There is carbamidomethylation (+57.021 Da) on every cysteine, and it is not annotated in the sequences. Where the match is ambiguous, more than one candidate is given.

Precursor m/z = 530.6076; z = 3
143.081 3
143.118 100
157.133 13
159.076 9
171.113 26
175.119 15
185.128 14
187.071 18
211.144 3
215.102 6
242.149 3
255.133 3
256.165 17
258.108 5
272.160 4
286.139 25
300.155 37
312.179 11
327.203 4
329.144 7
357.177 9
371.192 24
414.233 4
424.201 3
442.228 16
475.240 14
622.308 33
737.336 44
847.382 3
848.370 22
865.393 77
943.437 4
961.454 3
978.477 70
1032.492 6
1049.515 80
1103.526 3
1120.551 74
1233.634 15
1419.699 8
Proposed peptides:
- AVDALAALQDFYHR	0.99
Precursor mass error: +0.7 ppm
Explained intensity: 94%
Backbone bonds with an ion: 12 of 13
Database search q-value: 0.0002
Neutral mass: 1588.801 Da
Order not fixed by the main ion series: A1-V2
Labelled peaks:
143.081 → internal AA
143.118 → a2
157.133 → internal AL-CO
159.076 → internal DA-CO
171.113 → b2
175.119 → y1
185.128 → internal AL
187.071 → internal DA
215.102 → internal VD
242.149 → internal LQ
256.165 → internal ALA
286.139 → b3
300.155 → internal DAL
312.179 → y2
327.203 → internal ALAA
357.177 → b4
371.192 → internal DALA
475.240 → y3
622.308 → y4
737.336 → y5
847.382 → y6-H2O
848.370 → y6-NH3
865.393 → y6
961.454 → y7-NH3
978.477 → y7
1032.492 → y8-NH3
1049.515 → y8
1103.526 → y9-NH3
1120.551 → y9
1233.634 → y10
1419.699 → y12

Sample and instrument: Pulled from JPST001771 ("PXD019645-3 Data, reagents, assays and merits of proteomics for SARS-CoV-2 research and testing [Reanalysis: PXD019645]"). Conditions of this sample: material: cells. Cleavage enzyme: trypsin. For these measurements the instrument was Orbitrap Fusion Lumos.